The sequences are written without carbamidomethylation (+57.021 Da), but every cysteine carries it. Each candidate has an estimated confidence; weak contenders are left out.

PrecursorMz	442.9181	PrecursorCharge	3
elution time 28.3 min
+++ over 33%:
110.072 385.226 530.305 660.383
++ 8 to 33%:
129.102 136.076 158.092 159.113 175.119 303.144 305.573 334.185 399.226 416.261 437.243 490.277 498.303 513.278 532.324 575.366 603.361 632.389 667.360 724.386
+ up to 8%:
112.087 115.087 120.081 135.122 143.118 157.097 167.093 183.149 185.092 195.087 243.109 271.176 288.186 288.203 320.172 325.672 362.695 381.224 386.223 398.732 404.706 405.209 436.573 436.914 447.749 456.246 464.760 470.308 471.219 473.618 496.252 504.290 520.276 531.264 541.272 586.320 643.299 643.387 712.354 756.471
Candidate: YRLGLGHNQIR
How sure: confident, 99%
Modified residues: none
Elemental formula: C58H95N21O15
Calculated mass: 1325.7317 Da
Precursor mass error: +0.6 ppm
Matched intensity: 70%
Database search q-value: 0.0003
Precursor neutral mass: 1325.732 Da
Order not shown by the fragments: Y1-R2
Matched peaks:
110.072 Imm-H
530.305 y4
660.383 b6
175.119 y1
334.185 y5++
437.243 prec-NH3+++
136.076 Imm-Y
632.389 a6
416.261 y3
490.277 b4
513.278 y4-NH3
399.226 b7++
575.366 a5
724.386 y6
158.092 y1-NH3
303.144 b2-NH3
603.361 b5
667.360 y5
288.203 y2
362.695 y6++
325.672 y5-NH3++
520.276 b9++
167.093 int. GH-CO
456.246 b8++
320.172 b2
243.109 int. NQ
504.290 y9++
436.914 prec-H2O+++
271.176 y2-NH3
195.087 int. GH
447.749 y8++
112.087 Imm-R-NH3

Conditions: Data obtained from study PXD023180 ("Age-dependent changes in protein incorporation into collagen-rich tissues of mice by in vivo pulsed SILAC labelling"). Derived from Mus musculus. Conditions of this sample: treatment: pulsed SILAC heavy lysine diet. The peptides result from digestion with trypsin. How were the ions fragmented? By HCD.